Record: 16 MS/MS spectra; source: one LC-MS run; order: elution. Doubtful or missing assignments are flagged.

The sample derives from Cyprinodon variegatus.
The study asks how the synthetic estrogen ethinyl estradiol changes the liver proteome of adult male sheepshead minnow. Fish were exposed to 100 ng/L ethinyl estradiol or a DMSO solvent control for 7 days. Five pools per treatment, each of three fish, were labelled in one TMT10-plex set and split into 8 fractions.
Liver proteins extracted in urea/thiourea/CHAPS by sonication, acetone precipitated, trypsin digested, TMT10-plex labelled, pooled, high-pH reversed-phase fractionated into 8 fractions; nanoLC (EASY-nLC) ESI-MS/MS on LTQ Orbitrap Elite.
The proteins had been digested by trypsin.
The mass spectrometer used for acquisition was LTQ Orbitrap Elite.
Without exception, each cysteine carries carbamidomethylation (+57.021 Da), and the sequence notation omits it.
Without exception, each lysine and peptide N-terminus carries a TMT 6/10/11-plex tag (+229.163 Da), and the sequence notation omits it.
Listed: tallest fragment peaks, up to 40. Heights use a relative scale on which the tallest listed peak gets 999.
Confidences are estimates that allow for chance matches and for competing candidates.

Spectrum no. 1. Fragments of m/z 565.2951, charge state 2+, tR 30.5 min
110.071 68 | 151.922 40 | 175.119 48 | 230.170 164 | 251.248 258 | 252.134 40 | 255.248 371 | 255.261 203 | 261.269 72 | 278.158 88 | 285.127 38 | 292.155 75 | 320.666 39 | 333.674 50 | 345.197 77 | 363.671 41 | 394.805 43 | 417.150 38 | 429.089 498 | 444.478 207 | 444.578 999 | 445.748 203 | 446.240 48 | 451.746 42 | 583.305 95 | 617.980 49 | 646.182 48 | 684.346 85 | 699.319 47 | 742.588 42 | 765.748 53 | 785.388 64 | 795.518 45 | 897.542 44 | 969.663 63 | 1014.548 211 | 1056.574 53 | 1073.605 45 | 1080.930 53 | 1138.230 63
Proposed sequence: DTHTVGRD
Confidence in the match: 0.55
Could also be: none of these (confidence 0.45)
What each peak is:
230.170 → cleaved tag
583.305 → b3
684.346 → b4
345.197 → b1
110.071 → imm H
785.388 → y7
333.674 → b4-18^2
446.240 → b2

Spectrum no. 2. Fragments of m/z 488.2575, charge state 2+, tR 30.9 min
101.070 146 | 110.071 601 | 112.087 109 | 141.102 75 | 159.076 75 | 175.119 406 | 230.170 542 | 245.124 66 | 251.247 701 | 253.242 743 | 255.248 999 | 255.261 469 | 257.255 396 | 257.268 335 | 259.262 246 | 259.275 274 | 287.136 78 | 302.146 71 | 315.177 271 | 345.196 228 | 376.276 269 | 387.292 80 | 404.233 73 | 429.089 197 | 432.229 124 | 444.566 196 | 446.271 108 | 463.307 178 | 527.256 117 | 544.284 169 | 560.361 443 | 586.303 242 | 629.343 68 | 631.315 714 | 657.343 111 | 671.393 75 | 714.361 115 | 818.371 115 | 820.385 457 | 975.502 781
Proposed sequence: DSPGAGSR
Confidence in the match: 0.95
Could also be: none in contention
Modified residues: only the fixed ones
Chemical formula: C36[13C]4H67N12[15N]O15
Intensity explained: 34%
Taxon: Cyprinodon variegatus
What each peak is:
975.502 → prec
631.315 → y7
230.170 → cleaved tag
175.119 → y1
586.303 → b4
345.196 → b1
544.284 → y6
432.229 → b2
527.256 → y6-17
714.361 → b6
657.343 → b5
112.087 → imm R-17
404.233 → a2
302.146 → y3-17
629.343 → a5
245.124 → y2-17

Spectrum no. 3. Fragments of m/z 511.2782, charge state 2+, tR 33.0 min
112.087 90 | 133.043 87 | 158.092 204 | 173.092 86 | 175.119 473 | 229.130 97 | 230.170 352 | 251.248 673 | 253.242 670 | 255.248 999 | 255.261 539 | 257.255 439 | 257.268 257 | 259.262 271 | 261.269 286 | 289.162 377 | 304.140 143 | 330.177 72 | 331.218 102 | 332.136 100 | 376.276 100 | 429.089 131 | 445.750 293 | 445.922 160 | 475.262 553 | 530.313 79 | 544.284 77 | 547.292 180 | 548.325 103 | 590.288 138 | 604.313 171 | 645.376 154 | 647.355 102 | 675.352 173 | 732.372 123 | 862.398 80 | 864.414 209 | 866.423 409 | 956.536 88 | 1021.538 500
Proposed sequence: TTQSEAR
Confidence in the match: 0.70
Could also be: TEGSSVGR (confidence 0.05); none of these (confidence 0.25)
Different peptides fit this precursor.
What each peak is (best match):
175.119 → y1
230.170 → cleaved tag
158.092 → y1-17
590.288 → y5
331.218 → b1
647.355 → b4
229.130 → y2-17
112.087 → imm R-17

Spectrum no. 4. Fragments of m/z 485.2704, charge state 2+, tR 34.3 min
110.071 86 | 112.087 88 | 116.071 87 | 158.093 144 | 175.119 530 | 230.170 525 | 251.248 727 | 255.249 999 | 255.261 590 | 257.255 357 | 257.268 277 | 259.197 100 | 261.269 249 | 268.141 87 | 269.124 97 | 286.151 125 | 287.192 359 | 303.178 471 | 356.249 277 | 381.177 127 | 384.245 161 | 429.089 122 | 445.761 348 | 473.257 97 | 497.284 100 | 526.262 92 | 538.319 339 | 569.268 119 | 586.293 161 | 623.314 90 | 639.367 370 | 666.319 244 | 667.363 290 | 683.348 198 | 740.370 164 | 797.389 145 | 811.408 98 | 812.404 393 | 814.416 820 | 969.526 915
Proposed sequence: GPPGEQR
Confidence in the match: 0.80
Could also be: none of these (confidence 0.20)
What each peak is:
969.526 → prec
175.119 → y1
230.170 → cleaved tag
303.178 → y2
639.367 → a5
287.192 → b1
538.319 → b4
667.363 → b5
356.249 → a2
666.319 → y6-17
683.348 → y6
586.293 → y5
384.245 → b2
158.093 → y1-17
381.177 → int. PPGE
286.151 → y2-17
569.268 → y5-17
259.197 → a1
112.087 → imm R-17

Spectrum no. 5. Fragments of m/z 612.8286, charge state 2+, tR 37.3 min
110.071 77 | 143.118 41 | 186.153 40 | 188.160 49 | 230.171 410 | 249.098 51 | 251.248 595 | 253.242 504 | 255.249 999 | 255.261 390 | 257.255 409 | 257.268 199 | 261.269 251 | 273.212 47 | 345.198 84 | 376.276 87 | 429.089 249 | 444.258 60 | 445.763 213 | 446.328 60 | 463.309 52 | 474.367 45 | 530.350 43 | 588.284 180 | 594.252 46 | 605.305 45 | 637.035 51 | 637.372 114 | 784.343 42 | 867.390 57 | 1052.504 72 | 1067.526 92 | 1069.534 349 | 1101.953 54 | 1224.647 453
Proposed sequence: DQDSSSK
Confidence in the match: 0.40
Could also be: none of these (confidence 0.60)
What each peak is:
1224.647 → prec
230.171 → cleaved tag
588.284 → b3
637.372 → y4
376.276 → y1
345.198 → b1
463.309 → y2

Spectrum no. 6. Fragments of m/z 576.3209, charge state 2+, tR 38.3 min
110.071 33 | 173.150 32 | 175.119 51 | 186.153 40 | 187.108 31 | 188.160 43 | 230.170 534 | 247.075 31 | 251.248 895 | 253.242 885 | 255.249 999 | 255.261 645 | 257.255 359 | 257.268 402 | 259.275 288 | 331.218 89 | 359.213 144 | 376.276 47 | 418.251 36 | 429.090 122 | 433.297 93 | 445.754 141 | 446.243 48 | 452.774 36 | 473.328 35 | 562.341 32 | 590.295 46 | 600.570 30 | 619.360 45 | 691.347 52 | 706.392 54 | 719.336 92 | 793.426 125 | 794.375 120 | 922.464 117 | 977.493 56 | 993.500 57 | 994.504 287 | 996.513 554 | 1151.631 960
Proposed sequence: ESSGEGK
Confidence in the match: 0.90
Could also be: none in contention
Modified residues: only the fixed ones
Chemical formula: C42[13C]8H84N10[15N]2O18
Intensity explained: 28%
What each peak is:
1151.631 → prec
230.170 → cleaved tag
359.213 → b1
793.426 → y6
433.297 → y2
719.336 → b5
331.218 → a1
706.392 → y5
691.347 → a5
446.243 → b2
376.276 → y1
590.295 → b4
619.360 → y4
418.251 → a2
562.341 → y3

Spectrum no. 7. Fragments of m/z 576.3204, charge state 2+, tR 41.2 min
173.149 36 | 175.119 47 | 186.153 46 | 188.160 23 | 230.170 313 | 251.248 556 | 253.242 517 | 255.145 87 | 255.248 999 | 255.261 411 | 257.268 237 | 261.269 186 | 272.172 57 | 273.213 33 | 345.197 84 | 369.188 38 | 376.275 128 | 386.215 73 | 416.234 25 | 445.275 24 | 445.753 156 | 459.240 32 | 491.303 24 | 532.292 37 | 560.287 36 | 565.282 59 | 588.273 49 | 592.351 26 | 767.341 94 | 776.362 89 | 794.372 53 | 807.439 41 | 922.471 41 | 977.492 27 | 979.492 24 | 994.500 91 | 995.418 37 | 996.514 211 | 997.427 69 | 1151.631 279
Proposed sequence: unknown

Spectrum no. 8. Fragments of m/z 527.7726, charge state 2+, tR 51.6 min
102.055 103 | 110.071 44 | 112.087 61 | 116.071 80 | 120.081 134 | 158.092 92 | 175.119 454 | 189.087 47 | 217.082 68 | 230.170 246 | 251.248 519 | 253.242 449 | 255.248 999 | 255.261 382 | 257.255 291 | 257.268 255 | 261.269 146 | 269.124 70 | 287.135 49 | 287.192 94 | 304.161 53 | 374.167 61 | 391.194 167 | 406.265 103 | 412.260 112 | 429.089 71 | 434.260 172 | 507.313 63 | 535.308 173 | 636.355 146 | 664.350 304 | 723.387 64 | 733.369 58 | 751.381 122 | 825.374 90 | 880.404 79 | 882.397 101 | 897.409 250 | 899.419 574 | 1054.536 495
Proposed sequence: GFTESER
Confidence in the match: 0.99
Could also be: none in contention
Modified residues: only the fixed ones
Chemical formula: C42[13C]4H72N11[15N]O16
Intensity explained: 41%
Taxon: Cyprinodon variegatus
What each peak is:
1054.536 → prec
175.119 → y1
664.350 → b4
230.170 → cleaved tag
535.308 → b3
434.260 → b2
391.194 → y3
636.355 → a4
120.081 → imm F
751.381 → b5
406.265 → a2
102.055 → imm E
287.192 → b1
158.092 → y1-17
723.387 → a5
507.313 → a3
112.087 → imm R-17
374.167 → y3-17
733.369 → b5-18
304.161 → y2
287.135 → y2-17

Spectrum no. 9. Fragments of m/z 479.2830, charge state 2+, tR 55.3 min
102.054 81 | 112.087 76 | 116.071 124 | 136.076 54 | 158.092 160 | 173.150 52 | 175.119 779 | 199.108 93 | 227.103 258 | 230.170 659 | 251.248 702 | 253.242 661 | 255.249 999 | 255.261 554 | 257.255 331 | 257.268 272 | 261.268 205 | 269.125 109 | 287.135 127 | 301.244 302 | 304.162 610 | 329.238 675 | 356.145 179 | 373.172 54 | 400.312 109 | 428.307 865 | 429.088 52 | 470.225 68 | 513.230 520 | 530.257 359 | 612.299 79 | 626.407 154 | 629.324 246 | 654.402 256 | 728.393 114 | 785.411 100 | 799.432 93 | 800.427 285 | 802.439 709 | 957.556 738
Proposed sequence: VVNPTQA
Confidence in the match: 0.70
Could also be: none of these (confidence 0.30)
What each peak is:
428.307 → b2
957.556 → prec
329.238 → b1
230.170 → cleaved tag
513.230 → y5-17
530.257 → y5
301.244 → a1
629.324 → y6
400.312 → a2
612.299 → y6-17

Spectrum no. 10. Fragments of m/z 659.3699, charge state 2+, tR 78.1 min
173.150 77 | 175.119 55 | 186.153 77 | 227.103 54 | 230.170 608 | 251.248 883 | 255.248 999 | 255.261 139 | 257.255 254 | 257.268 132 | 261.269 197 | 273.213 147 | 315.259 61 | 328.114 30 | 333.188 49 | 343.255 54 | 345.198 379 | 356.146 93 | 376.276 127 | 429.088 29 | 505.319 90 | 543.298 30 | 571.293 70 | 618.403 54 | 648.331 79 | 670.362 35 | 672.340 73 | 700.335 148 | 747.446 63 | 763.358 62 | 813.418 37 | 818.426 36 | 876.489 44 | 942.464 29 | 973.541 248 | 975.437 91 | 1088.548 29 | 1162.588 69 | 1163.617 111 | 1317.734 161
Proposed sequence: DPEEIEK
Confidence in the match: 0.99
Could also be: none in contention
Modified residues: only the fixed ones
Chemical formula: C52[13C]8H98N10[15N]2O20
Intensity explained: 38%
Taxon: Cyprinodon variegatus
What each peak is:
230.170 → cleaved tag
345.198 → b1
973.541 → y6
1317.734 → prec
700.335 → b4
376.276 → y1
356.146 → int. PEE
505.319 → y2
672.340 → a4
571.293 → b3
747.446 → y4
618.403 → y3
876.489 → y5
813.418 → b5
543.298 → a3
942.464 → b6

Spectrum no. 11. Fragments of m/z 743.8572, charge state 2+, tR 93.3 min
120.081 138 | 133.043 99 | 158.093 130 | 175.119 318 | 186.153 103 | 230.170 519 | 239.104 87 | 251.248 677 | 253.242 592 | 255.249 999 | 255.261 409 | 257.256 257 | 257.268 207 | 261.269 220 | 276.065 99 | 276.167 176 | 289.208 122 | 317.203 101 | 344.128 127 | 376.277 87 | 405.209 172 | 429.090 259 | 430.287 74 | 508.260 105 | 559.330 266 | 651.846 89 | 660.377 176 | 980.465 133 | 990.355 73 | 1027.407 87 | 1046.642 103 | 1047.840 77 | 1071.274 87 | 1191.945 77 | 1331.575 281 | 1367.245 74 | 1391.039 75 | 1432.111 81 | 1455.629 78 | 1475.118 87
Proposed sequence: SLETFCDETR
Confidence in the match: 0.99
Could also be: none in contention
Modified residues: only the fixed ones
Chemical formula: C59[13C]4H100N15[15N]O23S
Intensity explained: 29%
Taxon: Cyprinodon variegatus
What each peak is:
230.170 → cleaved tag
175.119 → y1
559.330 → b3
276.167 → y2
660.377 → b4
405.209 → y3
120.081 → imm F
158.093 → y1-17
289.208 → a1
317.203 → b1
133.043 → imm C(cam)
430.287 → b2

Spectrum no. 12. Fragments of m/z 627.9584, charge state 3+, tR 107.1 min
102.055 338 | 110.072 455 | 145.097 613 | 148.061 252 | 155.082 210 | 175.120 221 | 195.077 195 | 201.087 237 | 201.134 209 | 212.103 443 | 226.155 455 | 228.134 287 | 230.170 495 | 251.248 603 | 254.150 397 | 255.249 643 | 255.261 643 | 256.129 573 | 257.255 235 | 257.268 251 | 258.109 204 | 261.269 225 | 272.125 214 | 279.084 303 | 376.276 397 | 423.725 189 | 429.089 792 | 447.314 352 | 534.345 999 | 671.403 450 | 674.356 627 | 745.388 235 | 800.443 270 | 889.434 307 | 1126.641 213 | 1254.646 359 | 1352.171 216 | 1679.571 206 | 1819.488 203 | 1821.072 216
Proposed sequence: TVEDATGQAMETEAAE
Confidence in the match: 0.60
Could also be: none of these (confidence 0.40)
What each peak is:
674.356 → b4
230.170 → cleaved tag
102.055 → imm E
148.061 → y1
201.087 → y2-18
745.388 → b5
272.125 → y3-18

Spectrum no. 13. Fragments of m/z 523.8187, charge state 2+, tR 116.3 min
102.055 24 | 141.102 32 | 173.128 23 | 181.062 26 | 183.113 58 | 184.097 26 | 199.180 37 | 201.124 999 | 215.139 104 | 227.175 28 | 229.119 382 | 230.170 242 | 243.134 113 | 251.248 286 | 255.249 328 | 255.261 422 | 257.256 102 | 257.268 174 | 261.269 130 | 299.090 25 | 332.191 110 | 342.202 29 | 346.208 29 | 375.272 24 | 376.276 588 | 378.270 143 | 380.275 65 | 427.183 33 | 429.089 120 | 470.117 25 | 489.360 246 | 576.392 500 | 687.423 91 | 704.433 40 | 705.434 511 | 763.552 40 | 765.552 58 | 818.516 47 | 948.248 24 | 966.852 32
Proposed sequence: no reliable match

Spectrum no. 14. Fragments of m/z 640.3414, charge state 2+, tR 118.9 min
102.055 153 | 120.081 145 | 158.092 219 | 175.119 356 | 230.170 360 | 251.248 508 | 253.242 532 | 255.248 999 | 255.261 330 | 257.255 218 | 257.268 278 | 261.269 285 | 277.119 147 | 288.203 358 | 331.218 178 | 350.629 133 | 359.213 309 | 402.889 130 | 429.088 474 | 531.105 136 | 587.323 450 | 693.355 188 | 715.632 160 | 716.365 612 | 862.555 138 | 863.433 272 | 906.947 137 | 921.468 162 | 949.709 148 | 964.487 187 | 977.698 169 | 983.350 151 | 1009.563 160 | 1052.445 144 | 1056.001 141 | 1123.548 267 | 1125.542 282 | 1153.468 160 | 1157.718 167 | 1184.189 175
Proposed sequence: ELDEFELR
Confidence in the match: 0.85
Could also be: none of these (confidence 0.15)
Modified residues: only the fixed ones
Chemical formula: C54[13C]4H91N12[15N]O19
Intensity explained: 36%
Taxon: Cyprinodon variegatus
What each peak is:
716.365 → b4
587.323 → b3
230.170 → cleaved tag
288.203 → y2
175.119 → y1
359.213 → b1
863.433 → b5
158.092 → y1-17
693.355 → y5
331.218 → a1
921.468 → y7
102.055 → imm E
120.081 → imm F

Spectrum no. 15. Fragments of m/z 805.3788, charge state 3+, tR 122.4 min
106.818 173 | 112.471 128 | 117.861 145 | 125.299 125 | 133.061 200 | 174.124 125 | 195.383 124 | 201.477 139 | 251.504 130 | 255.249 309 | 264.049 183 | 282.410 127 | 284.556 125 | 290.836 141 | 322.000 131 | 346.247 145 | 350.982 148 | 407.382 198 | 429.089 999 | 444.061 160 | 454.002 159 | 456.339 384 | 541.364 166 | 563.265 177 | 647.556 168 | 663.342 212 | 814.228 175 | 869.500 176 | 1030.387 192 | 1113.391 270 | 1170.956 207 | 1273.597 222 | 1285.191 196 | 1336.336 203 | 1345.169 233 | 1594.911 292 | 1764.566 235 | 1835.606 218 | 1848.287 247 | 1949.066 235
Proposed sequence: LLPDNSNNQEDESQPIEEN
Confidence in the match: 0.60
Could also be: none of these (confidence 0.40)
What each peak is:
456.339 → b2
133.061 → y1
869.500 → b6

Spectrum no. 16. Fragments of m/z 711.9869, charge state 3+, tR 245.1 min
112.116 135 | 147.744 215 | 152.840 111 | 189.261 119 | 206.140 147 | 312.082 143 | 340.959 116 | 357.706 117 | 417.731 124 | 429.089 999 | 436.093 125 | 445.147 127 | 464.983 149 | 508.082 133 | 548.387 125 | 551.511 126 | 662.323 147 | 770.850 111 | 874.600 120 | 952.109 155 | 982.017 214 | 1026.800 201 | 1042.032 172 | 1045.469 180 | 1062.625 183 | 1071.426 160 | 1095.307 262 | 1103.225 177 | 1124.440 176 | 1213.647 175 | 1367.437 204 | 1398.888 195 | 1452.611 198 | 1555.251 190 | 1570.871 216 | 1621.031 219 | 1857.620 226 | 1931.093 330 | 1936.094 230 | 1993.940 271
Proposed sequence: no confident match